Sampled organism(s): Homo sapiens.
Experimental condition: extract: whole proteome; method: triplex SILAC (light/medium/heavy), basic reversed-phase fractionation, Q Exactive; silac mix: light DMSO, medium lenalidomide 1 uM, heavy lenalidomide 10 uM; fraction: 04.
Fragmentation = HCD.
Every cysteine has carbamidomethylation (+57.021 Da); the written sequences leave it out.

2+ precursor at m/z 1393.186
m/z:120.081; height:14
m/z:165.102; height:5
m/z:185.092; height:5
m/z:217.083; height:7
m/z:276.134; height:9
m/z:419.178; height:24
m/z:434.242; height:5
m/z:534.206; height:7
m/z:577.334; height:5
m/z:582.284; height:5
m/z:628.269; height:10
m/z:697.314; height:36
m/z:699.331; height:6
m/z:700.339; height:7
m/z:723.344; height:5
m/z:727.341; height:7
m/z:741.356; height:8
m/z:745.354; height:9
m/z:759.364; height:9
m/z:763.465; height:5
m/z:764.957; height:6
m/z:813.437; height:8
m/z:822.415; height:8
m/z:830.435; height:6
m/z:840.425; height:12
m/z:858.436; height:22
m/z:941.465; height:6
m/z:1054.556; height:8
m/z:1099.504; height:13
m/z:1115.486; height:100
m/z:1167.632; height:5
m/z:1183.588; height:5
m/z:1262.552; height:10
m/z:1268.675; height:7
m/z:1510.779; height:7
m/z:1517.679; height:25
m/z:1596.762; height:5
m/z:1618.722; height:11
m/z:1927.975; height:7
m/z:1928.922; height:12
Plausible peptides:
  VSSWGDLLPVLTPSAFPPSTAQDPSES [strong, 90%]
Protein: Ribosome assembly protein METTL17, mitochondrial (METTL17, Q9H7H0); Taxon: Homo sapiens; Neutral mass: 2784.357 Da; Order not fixed by the main ion series: V1-L7, P9-V10, P13-A15, P17-Q22, P24-S27
Fragment annotation: 419.178 -> y4; 534.206 -> y5; 1115.486 -> y11; 1262.552 -> y12; 1517.679 -> y15; 1618.722 -> y16; 745.354 -> b7; 858.436 -> b8; 1054.556 -> b10; 1167.632 -> b11; 217.083 -> y2-H2O; 727.341 -> b7-H2O; 840.425 -> b8-H2O; 185.092 -> int(PS); 120.081 -> F immonium